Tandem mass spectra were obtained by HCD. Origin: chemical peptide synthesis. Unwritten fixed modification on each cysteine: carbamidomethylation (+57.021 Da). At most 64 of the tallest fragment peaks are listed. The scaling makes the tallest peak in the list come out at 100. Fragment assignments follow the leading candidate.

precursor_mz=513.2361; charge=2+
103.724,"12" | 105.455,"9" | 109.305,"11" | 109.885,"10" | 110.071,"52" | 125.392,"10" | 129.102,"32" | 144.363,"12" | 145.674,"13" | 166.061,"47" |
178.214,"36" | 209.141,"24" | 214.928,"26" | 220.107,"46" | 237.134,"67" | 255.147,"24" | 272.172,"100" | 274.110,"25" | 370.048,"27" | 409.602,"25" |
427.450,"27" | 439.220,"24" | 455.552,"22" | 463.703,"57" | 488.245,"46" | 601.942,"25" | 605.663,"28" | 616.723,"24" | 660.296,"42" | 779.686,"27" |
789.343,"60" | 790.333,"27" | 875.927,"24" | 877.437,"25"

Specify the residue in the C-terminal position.
Arginine, symbol R.

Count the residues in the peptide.
9 residues in total.

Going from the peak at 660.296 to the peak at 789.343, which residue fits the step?
Subtraction gives 129.047, which matches the residue mass of glutamate (E) (129.043).

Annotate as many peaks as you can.
y2+ 272.172, y4+ 488.245, y6+ 660.296, y7+ 789.343, y8++ 463.703, b2+ 237.134, y2-NH3+ 255.147, a2+ 209.141, imm H 110.071

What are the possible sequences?
VHEGDSEPR
Est. probability: 99%